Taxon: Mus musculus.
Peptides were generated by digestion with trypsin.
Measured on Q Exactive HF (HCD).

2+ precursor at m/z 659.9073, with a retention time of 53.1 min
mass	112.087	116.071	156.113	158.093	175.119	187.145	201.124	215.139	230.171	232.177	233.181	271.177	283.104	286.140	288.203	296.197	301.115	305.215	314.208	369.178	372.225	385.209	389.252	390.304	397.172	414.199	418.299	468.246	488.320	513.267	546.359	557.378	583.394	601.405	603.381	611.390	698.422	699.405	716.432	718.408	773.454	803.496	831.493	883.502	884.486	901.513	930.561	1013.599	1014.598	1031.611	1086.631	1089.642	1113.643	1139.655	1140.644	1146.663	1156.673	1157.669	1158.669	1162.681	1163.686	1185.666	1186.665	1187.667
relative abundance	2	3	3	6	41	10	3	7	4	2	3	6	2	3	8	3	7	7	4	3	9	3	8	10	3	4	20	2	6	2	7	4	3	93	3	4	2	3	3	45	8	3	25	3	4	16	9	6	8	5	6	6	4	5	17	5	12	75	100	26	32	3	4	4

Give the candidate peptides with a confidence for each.
[TMTpro]-LQGDLVTIR
Match confidence: 99%

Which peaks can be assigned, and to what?
immonium R-NH3 (112.087), y1-NH3 (158.093), y1 (175.119), int. TI-CO (187.145), int. VT (201.124), int. TI (215.139), y2-NH3 (271.177), int. GDL (286.140), y2 (288.203), int. LVT-H2O (296.197), int. QGD (301.115), cleaved tag (305.215), int. LVT (314.208), y3-NH3 (372.225), int. GDLV (385.209), y3 (389.252), a1 (390.304), int. QGDL (414.199), b1 (418.299), y4 (488.320), b2 (546.359), y5-H2O (583.394), y5 (601.405), b3 (603.381), y6-H2O (698.422), y6-NH3 (699.405), y6 (716.432), b4 (718.408), y7 (773.454), a5 (803.496), b5 (831.493), y8-H2O (883.502), y8-NH3 (884.486), y8 (901.513), b6 (930.561), b7-H2O (1013.599), b7 (1031.611)

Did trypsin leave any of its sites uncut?
No missed sites.

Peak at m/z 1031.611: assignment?
The ion b7 gives the peak at m/z 1031.611; it corresponds to the first 7 residues (LQGDLVT), charge 1+.

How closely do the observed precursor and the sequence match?
Theoretical m/z 659.9043; mass error +4.5 ppm.

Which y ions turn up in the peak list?
y1, y2, y3, y4, y5, y6, y7 and y8.